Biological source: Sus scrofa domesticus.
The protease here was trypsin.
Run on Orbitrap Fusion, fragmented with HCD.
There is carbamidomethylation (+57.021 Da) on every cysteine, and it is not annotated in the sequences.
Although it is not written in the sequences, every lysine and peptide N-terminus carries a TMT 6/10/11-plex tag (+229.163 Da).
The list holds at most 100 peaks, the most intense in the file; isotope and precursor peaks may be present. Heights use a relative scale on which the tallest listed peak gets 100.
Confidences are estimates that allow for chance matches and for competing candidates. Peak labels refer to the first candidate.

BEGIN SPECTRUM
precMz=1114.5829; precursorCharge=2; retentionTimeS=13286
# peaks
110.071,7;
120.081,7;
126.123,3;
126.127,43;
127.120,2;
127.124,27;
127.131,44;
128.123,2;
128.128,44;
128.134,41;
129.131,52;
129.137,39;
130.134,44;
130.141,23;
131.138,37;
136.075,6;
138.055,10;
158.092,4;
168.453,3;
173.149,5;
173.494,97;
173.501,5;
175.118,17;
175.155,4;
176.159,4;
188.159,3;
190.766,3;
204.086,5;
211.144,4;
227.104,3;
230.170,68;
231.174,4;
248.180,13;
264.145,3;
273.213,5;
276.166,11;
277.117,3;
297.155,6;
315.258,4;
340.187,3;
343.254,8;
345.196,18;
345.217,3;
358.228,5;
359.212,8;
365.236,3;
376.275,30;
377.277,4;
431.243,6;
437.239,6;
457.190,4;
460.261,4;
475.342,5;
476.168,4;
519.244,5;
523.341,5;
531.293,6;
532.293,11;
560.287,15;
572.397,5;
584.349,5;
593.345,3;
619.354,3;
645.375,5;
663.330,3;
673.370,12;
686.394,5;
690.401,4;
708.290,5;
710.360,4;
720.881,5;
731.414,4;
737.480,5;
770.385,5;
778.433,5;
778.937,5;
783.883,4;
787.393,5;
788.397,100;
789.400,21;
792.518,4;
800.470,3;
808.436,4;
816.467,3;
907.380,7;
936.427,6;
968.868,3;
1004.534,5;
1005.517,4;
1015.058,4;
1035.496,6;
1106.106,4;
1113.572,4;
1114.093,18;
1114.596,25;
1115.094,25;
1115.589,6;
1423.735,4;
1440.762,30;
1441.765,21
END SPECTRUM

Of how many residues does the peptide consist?
A total of 17 residues.

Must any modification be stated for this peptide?
None to report.

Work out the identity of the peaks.
| m/z | ion |
|---|---|
| 175.118 | y1 +R |
| 584.349 | y5 |
| 731.414 | y6 +F |
| 1004.534 | y8 +LC |
| 1440.762 | y12 |
| 720.881 | y12(2+) |
| 345.196 | b1 +D |
| 560.287 | b3 +NT |
| 673.370 | b4 +L |
| 788.397 | b5 +D |
| 158.092 | y1-NH3 |
| 1423.735 | y12-NH3 |
| 770.385 | b5-H2O |
| 431.243 | a2 |
| 532.293 | a3 |
| 645.375 | a4 |
| 297.155 | internal-PAQ |
| 340.187 | internal-PLE |
| 437.239 | internal-PPLE |
| 120.081 | imm F |
| 230.170 | whole tag |
| 126.123 | reporter |
| 126.127 | reporter |
| 127.120 | reporter |
| 127.124 | reporter |
| 127.131 | reporter |
| 128.123 | reporter |
| 128.128 | reporter |
| 128.134 | reporter |
| 129.131 | reporter |
| 129.137 | reporter |
| 130.134 | reporter |
| 130.141 | reporter |
| 131.138 | reporter |
| 231.174 | whole tag 13C |
| 789.400 | b5 13C |
| 1441.765 | y12 13C |

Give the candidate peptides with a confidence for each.
DNTLDPPLELCFPAQLR (0.99)

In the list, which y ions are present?
y1, y5, y6, y8 and y12.

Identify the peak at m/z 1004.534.
m/z 1004.534: y8, the last 8 residues (LCFPAQLR), charge 1+.

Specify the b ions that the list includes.
b1, b3, b4 and b5.

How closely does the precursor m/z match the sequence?
theoretical_mz=1114.5828; error=+0.1 ppm.